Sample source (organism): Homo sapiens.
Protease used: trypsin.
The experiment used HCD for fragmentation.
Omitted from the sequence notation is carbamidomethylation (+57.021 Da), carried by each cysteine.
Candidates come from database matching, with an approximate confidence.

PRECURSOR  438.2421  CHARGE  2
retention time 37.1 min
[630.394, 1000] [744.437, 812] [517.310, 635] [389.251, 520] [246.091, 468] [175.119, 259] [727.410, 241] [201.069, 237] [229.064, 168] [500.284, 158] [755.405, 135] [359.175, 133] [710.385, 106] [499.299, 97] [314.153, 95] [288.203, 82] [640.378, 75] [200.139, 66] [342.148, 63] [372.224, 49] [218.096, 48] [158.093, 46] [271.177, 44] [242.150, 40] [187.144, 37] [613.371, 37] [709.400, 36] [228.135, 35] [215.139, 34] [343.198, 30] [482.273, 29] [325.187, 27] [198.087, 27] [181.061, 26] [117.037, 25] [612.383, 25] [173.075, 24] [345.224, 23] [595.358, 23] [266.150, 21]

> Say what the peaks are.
{"y1+": 175.119, "y2+": 288.203, "y3+": 389.251, "y4+": 517.310, "y5+": 630.394, "y6+": 744.437, "b2+": 246.091, "b3+": 359.175, "y1-NH3+": 158.093, "y2-NH3+": 271.177, "y3-NH3+": 372.224, "y4-H2O+": 499.299, "y4-NH3+": 500.284, "y5-H2O+": 612.383, "y5-NH3+": 613.371, "y6-NH3+": 727.410, "b2-NH3+": 229.064, "b3-NH3+": 342.148, "a2+": 218.096, "int TL-CO": 187.144, "int NL-CO": 200.139, "int TL": 215.139, "int NL": 228.135, "int LQ": 242.150, "int LQT-H2O": 325.187, "int LQT": 343.198}

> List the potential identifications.
1. MNLQTLR (confidence 0.99)

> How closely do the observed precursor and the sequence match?
The error is +0.2 ppm relative to the theoretical m/z of 438.2420.

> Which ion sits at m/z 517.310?
That's y4+ at m/z 517.310, in other words the last 4 residues (QTLR), charge 1+.